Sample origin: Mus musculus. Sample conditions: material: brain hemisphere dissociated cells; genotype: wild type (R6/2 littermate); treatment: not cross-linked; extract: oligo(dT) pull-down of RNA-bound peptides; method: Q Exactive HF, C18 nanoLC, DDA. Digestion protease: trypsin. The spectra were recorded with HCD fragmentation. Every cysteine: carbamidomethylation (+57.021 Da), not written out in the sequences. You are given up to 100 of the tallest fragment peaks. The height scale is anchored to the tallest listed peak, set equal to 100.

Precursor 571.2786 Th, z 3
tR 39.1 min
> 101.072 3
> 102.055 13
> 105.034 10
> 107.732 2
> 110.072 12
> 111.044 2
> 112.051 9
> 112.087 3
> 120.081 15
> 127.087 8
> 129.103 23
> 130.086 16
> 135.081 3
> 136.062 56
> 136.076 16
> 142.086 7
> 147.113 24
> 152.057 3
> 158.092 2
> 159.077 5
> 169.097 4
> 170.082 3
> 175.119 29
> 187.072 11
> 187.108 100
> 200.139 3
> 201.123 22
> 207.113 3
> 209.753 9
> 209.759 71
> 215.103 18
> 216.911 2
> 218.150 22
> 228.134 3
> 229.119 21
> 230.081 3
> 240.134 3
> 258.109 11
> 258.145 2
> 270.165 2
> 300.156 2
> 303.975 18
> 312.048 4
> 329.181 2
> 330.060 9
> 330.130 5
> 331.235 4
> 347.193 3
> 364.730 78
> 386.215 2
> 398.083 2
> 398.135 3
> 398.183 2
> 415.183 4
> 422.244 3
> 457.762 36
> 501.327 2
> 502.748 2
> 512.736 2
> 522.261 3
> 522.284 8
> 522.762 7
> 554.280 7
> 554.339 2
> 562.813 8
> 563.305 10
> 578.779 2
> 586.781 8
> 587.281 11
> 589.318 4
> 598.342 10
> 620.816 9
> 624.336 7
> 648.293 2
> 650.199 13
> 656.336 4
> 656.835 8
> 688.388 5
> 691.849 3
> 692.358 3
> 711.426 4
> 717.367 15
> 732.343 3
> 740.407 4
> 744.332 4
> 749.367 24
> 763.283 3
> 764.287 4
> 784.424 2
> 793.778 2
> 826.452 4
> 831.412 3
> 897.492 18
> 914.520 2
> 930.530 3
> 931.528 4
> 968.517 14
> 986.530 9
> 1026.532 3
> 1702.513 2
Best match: DVDAAYM[Oxidation]NKVELEAK - 80% or DVDAAYM[Oxidation]NKVELQ[Deamidated]AK - 10%
More than one sequence is compatible with the scan.
What each peak is for the first candidate: 147.113 y1, 218.150 y2, 347.193 y3, 589.318 y5, 688.388 y6, 930.530 y8, 620.816 y10 2+, 656.336 y11 2+, 691.849 y12 2+, 749.367 y13 2+, 215.103 b2, 330.130 b3, 129.103 y1-H2O, 130.086 y1-NH3, 200.139 y2-H2O, 201.123 y2-NH3, 329.181 y3-H2O, 624.336 y11-CH4SO 2+, 717.367 y13-CH4SO 2+, 764.287 b7-H2O, 187.108 a2, 258.109 internal DAA, 102.055 Imm-E, 136.076 Imm-Y